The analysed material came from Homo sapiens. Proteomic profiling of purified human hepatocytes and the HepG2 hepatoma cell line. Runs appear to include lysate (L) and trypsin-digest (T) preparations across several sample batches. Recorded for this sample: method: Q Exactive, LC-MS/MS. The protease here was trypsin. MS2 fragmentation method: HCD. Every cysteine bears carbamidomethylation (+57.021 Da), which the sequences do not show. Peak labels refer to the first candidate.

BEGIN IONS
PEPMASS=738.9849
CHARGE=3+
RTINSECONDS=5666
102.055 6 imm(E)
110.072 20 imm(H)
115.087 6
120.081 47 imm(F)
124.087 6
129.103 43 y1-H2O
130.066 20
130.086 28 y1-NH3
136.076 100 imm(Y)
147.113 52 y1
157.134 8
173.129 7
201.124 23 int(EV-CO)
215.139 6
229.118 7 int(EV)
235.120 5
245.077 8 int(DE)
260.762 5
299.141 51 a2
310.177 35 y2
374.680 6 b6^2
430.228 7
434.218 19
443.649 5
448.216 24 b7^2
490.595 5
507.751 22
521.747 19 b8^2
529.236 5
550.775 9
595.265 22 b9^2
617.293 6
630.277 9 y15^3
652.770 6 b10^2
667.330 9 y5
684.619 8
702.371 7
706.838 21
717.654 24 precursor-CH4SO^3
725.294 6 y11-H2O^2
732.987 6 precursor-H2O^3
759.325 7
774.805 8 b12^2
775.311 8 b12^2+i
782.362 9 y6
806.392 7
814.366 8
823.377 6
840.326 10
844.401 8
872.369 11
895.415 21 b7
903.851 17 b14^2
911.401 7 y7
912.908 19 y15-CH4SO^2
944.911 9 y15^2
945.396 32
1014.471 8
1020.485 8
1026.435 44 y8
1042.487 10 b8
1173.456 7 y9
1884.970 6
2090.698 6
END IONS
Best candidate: YYHRGAFFM(+15.99)DEDEEVYK [99%]
Molecular formula: C101H135N23O32S; Theoretical neutral mass: 2213.9364 Da; Intensity explained: 71%; Bonds covered: 11 of 16; Species: Homo sapiens